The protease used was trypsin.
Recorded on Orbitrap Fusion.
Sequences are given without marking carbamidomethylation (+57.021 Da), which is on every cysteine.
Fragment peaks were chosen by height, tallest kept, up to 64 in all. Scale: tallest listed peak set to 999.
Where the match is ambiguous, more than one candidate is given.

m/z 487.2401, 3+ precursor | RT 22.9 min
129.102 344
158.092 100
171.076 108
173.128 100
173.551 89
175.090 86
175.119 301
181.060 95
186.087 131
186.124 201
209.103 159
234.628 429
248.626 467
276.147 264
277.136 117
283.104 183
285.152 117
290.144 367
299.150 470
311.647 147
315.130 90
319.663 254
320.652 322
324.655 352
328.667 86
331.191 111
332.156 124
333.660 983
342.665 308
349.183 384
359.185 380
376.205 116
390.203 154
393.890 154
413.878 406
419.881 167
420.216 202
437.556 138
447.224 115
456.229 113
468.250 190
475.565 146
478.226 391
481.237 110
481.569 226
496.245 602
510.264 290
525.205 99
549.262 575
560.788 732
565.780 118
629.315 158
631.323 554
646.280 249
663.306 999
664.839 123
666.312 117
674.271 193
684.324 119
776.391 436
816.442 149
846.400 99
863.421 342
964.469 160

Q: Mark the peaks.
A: 175.119 (y1), 349.183 (y3), 478.226 (y4), 549.262 (y5), 663.306 (y6), 332.156 (y6++), 776.391 (y7), 863.421 (y8), 964.469 (y9), 359.185 (b3), 496.245 (b4), 248.626 (b4++), 299.150 (b5++), 684.324 (b6), 342.665 (b6++), 456.229 (b8++), 158.092 (y1-NH3), 646.280 (y6-NH3), 846.400 (y8-NH3), 290.144 (b5-H2O++), 666.312 (b6-H2O), 333.660 (b6-H2O++), 390.203 (b7-H2O++), 447.224 (b8-H2O++), 331.191 (a3), 468.250 (a4), 481.237 (p-H2O+++), 481.569 (p-NH3+++), 186.087 (internal NA), 209.103 (internal AH), 315.130 (internal NAE)

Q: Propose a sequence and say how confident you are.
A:
#1 RMAHTSLNAESSR - 99%

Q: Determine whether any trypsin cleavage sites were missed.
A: The enzyme failed to cut after R1, giving a count of 1.

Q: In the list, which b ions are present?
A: b3, b4, b5, b6 and b8.